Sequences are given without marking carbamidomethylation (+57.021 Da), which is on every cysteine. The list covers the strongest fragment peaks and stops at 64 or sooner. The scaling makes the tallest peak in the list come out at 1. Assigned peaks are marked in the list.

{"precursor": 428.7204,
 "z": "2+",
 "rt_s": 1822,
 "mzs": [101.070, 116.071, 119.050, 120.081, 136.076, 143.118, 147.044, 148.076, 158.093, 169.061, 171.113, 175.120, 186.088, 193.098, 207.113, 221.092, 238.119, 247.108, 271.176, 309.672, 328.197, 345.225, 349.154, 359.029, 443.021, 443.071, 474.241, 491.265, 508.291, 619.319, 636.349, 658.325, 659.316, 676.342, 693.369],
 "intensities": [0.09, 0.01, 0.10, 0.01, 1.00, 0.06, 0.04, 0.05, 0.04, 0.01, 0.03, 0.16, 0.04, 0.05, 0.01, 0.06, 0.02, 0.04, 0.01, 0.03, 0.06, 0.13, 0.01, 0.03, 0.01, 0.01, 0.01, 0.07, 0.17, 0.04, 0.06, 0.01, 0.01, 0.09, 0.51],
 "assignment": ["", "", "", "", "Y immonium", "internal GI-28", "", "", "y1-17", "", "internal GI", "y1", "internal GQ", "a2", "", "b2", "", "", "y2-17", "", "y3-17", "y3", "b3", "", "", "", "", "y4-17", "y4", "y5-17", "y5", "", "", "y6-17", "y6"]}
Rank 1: YGQYGIR
Confidence: 99%
Elemental formula: C39H57N11O11 | Precursor error: +2.7 ppm | Bonds covered: 5 of 6 | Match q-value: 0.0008 | Order taken from the database: G5-I6

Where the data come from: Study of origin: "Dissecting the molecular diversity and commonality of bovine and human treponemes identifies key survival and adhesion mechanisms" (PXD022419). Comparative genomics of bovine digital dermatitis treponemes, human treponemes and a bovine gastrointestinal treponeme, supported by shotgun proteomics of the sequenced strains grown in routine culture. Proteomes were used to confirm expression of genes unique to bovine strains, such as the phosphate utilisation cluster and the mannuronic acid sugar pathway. Recorded for this sample: material: cell pellet. The proteins had been digested by trypsin. MS instrument: Q Exactive.